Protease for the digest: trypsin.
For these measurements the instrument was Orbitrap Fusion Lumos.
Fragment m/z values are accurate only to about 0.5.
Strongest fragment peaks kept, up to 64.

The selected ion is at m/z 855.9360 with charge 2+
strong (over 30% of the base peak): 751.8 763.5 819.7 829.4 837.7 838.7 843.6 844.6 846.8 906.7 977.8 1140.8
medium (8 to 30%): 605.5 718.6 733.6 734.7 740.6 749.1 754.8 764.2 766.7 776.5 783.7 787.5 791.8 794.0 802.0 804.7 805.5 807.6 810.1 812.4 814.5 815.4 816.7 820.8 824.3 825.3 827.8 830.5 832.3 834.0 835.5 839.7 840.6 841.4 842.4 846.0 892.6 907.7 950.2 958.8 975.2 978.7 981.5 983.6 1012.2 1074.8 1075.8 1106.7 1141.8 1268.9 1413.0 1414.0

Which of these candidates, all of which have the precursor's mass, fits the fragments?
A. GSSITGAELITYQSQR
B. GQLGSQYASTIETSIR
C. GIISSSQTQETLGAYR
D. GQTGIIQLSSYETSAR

B fits best. Tally of matched b and y ions: 4 for A, 14 for B, 1 for C and 3 for D.

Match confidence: firm, 99%
Fragment assignments: 605.5 [y5], 718.6 [y6], 819.7 [y7], 906.7 [y8], 977.8 [y9], 1140.8 [y10], 1268.9 [y11], 1413.0 [y13], 763.5 [y14++], 827.8 [y15++], 734.7 [b7], 805.5 [b8], 892.6 [b9], 1106.7 [b11], 787.5 [b8-H2O], 846.8 [prec-H2O++], 820.8 [y7 13C], 907.7 [y8 13C], 978.7 [y9 13C], 1141.8 [y10 13C], 1414.0 [y13 13C]